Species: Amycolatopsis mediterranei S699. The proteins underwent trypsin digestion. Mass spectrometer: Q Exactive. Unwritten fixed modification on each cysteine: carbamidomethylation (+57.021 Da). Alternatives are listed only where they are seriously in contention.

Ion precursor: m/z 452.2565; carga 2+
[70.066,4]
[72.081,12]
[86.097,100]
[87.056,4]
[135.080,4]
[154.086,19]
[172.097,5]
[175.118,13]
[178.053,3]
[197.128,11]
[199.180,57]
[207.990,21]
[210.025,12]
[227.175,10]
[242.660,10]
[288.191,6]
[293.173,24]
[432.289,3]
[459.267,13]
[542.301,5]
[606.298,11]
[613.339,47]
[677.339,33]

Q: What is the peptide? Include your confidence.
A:
1) LIAM(ox)GQVR, confident, 99%

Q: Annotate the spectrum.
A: 86.097 (immonium L/I), 199.180 (a2), 613.339 (y6-CH4SO), 677.339 (y6), 459.267 (y4), 175.118 (y1), 72.081 (immonium V), 606.298 (y5), 227.175 (b2), 542.301 (y5-CH4SO)

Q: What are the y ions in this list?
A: y1, y4, y5 and y6.

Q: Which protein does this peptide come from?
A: biotin carboxylase (RAM_21220, A0A9R0NY31), residues 1126 to 1133.

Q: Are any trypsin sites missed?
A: None were missed.